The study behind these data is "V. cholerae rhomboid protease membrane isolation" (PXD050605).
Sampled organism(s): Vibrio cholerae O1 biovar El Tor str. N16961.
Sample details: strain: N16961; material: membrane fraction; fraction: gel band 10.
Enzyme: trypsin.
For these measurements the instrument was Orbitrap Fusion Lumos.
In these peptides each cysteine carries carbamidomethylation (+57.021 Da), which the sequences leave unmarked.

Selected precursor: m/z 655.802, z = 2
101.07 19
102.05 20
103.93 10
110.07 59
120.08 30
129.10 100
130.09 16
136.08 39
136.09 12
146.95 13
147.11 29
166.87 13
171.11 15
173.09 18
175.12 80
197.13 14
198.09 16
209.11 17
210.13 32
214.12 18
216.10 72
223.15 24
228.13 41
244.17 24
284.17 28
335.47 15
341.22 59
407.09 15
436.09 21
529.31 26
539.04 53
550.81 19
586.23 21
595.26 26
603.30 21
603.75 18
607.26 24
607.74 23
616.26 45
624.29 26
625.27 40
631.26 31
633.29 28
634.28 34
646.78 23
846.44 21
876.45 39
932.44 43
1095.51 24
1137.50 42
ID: TNYYQLDEHK [90%]
Modified residues: none | Formula: C58H83N15O20 | Intensity explained: 33% | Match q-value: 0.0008 | Protein match: Uncharacterized protein (VC_1492, Q9KRZ1) | Precursor neutral mass: 1309.589 Da | Residues whose order the peaks leave open: T1-N2, Y4-E8
Peak identities:
y1: 147.11
y2: 284.17
y7: 932.44
y8: 1095.51
b2: 216.10
y1-18: 129.10
y1-17: 130.09
y5-17: 624.29
b2-18: 198.09
imm. Q: 101.07
imm. E: 102.05
imm. H: 110.07
imm. Y: 136.08